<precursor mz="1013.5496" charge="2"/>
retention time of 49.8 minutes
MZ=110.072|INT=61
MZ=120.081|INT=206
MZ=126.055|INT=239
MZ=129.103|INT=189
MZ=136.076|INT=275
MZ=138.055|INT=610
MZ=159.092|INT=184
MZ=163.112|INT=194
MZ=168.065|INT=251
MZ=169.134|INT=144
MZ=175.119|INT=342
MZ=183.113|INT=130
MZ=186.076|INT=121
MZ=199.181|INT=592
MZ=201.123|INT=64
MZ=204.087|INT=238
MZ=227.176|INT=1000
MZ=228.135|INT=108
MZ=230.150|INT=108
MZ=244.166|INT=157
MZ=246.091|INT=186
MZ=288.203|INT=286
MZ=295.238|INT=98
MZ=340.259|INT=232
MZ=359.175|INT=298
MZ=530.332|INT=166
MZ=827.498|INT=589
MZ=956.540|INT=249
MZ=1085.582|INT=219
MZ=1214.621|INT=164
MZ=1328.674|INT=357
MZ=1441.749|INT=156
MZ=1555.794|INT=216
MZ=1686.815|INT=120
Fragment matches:
- 175.12: y1 +R
- 288.20: y2 +L
- 530.33: y4 +LE
- 827.50: y7 +PTV
- 956.54: y8 +E
- 1085.58: y9 +E
- 1214.62: y10 +E
- 1328.67: y11 +N
- 1441.75: y12 +L
- 1555.79: y13 +N
- 227.18: b2 +IL
- 340.26: b3 +L
- 199.18: a2
- 183.11: TV-H2O internal
- 201.12: TV internal
- 228.14: NL internal
- 246.09: MN internal
- 359.18: LMN internal
Rank 1: ILLMNLNEEEPTVLELR, almost certain, 99%
PTMs: none
Molecular formula: C89H152N22O29S
Calculated monoisotopic mass: 2025.0816 Da
Bond coverage: 12 of 16
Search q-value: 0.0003
Source protein: Paraoxonase (PON1, F7DTV1)
Position in protein: 118-134
Species: Equus caballus
Measured neutral mass: 2025.085 Da
Order not shown by the fragments: P11-V13, L14-E15

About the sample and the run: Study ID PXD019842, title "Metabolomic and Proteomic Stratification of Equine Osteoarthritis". Source species: Equus caballus. Recorded for this sample: material: synovial fluid; extract: native (no depletion). Proteins were digested with trypsin. Instrument | Q Exactive.